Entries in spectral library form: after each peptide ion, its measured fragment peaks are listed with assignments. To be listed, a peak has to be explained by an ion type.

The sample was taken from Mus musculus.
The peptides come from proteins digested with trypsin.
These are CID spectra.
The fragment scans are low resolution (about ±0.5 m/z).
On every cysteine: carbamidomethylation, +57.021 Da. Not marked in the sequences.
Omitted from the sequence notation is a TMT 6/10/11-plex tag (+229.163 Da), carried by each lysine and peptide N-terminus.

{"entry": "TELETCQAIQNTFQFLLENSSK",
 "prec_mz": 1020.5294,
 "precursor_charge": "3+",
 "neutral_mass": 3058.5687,
 "mz_array": [376.19, 463.23, 464.24, 550.17, 647.20, 664.17, 665.18, 702.20, 776.23, 793.26, 794.33, 800.92, 884.09, 889.41, 893.33, 906.33, 907.35, 947.57, 963.22, 985.50, 1077.78, 1134.27, 1275.32, 1291.49, 1299.25, 1300.18, 1333.71, 1403.45],
 "intensity_array": [196, 312, 85, 138, 192, 421, 147, 89, 152, 360, 171, 143, 77, 89, 107, 201, 113, 105, 94, 273, 323, 205, 215, 103, 397, 1000, 99, 81],
 "ann": ["y1", "y2", "y2 M+1", "y3", "y4-NH3", "y4", "y4 M+1", "b4", "y5-NH3", "y5", "y5 M+1", "b12-H2O(2+)", "y13-H2O(2+)", "y6-NH3", "y13(2+)", "y6", "y6 M+1", "b14(2+)", "b6", "y15(2+)", "b16(2+)", "b17(2+)", "b9", "y20-H2O(2+)", "b20(2+)", "y20(2+)", "b21-H2O(2+)", "b10"]}
Est. probability: 0.99